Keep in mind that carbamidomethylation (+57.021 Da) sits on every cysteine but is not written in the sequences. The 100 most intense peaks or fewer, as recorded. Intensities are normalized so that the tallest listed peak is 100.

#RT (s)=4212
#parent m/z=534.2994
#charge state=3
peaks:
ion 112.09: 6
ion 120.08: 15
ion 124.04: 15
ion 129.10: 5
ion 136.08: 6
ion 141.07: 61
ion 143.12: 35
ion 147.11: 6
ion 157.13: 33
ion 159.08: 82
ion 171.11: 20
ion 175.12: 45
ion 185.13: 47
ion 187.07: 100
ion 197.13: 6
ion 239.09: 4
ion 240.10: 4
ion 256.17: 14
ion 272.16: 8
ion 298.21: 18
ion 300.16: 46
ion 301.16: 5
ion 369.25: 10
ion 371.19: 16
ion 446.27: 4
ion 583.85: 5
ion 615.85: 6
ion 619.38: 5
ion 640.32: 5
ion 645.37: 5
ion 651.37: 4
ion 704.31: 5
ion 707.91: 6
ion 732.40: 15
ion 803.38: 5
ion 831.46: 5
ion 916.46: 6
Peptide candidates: {"GELALAILVENM(+15.99)RR": 0.90}
Modifications: oxidation on M12; Precursor mass error: -0.2 ppm; Intensity explained: 68%; Backbone bonds with an ion: 4 of 13; Residues the ladder does not order: G1-E2, L5-R13
Peak annotations:
112.09  imm R-NH3
157.13  int LA-CO
159.08  a2
175.12  y1
185.13  int LA
187.07  b2
256.17  int ALA
272.16  a3
298.21  int LAL
300.16  b3
301.16  b3 M+1
369.25  int LALA
371.19  b4
583.85  y10-CH4SO²⁺
615.85  y10²⁺
619.38  y11-CH4SO²⁺
651.37  y11²⁺
704.31  y5-NH3
707.91  y12²⁺
803.38  y6-NH3

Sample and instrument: This sample is of Microbacterium sp. origin. Sample details: strain: HG3. Protease used: trypsin. Measurements were performed with Q Exactive HF as the instrument.